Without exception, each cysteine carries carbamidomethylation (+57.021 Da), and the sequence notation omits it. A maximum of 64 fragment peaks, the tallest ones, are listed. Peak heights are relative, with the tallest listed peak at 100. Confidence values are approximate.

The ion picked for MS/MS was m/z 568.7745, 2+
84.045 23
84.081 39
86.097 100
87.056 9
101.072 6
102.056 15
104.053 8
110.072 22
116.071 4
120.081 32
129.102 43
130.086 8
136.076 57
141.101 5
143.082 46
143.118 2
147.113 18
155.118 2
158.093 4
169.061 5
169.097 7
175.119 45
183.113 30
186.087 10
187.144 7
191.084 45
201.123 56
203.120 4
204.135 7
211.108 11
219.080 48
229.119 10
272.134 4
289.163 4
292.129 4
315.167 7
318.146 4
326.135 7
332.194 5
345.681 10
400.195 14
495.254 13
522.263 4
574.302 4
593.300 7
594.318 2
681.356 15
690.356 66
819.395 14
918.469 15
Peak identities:
175.119: y1 +R
522.263: y4 +FAE
593.300: y5 +A
690.356: y6 +P
345.681: y6^2
819.395: y7 +E
918.469: y8 +V
219.080: b2 +SM
318.146: b3 +V
158.093: y1-17
191.084: a2
84.045: immonium E-18
102.056: immonium E
104.053: immonium M
120.081: immonium F
Peptide call: SMVEPAFAER
Posterior probability: 0.99
Molecular formula: C49H77N13O16S
Calculated mass: 1135.5332 Da
Precursor error: +1.1 ppm
Bonds covered: 6 of 9
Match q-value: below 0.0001
Source protein: FAD/NAD(P)-binding domain-containing protein (At3g44190, A0A654FCJ9)
Location: 54-63
Species: Arabidopsis thaliana
Observed mass: 1135.534 Da
Order not fixed by the main ion series: S1-M2, F7-E9

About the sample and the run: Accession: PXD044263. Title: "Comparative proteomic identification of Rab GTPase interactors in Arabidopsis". Sample from Arabidopsis thaliana. Sample details: strain: Col-0; material: roots; treatment: naphthyl acetic acid; dose: 5 µM; time: 3 days after treatment (17 days growth); medium: 0.3x Murashige and Skoog, 1% sucrose, liquid; extract: anti-GFP co-immunoprecipitation of crosslinked microsomes. Digestion: trypsin. Mass spectrometer: Q Exactive.